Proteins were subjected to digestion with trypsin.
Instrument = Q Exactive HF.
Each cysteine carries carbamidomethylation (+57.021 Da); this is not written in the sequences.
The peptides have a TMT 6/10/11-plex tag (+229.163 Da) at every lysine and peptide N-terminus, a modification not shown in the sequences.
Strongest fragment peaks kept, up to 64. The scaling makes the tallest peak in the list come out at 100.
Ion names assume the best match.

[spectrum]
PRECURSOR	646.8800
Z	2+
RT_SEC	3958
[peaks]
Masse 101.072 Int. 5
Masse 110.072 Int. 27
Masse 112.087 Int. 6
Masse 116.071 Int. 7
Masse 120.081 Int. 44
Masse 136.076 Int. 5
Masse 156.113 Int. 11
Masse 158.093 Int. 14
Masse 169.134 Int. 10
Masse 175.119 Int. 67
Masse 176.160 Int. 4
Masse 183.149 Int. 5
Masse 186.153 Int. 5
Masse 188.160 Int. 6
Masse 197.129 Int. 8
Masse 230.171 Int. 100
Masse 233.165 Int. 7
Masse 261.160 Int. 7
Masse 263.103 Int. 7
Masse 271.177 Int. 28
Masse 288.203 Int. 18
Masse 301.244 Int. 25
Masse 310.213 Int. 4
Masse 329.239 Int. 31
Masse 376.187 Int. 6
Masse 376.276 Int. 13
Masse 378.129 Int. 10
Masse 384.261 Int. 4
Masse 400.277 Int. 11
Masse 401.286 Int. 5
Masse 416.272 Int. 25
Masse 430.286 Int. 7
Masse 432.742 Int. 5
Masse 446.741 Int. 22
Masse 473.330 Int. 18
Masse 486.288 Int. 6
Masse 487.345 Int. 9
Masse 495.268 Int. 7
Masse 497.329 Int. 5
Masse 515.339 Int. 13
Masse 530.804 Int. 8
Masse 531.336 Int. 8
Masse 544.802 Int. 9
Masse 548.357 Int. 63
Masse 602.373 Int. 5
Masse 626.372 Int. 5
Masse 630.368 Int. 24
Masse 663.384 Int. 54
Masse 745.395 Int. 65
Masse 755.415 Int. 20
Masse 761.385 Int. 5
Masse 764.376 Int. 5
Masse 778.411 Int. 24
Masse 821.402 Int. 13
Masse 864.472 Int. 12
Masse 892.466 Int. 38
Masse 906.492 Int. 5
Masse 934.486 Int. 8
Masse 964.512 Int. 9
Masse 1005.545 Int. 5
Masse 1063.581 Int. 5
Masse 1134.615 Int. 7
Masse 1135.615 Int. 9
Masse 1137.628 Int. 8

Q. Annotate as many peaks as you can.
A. y1 +R = 175.12; y2 +I = 288.20; y3 +I = 401.29; y4 +F = 548.36; y5 +D = 663.38; y6 +N(deam) = 778.41; y8 +SV = 964.51; b1 +V = 329.24; b2 +S = 416.27; b3 +V = 515.34; b4 +N(deam) = 630.37; b5 +D = 745.40; b6 +F = 892.47; b7 +I = 1005.55; y1-NH3 = 158.09; y2-NH3 = 271.18; y3-NH3 = 384.26; y6-NH3 = 761.39; b3-H2O = 497.33; a1 = 301.24; a3 = 487.35; a4 = 602.37; a6 = 864.47; int. FI-CO = 233.17; int. FI = 261.16; int. DF = 263.10; int. DFI = 376.19; int. N(deam)DF = 378.13; imm R-NH3 = 112.09; imm F = 120.08; tag ion = 230.17

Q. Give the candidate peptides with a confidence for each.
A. VSVN(deam)DFIIR (99%)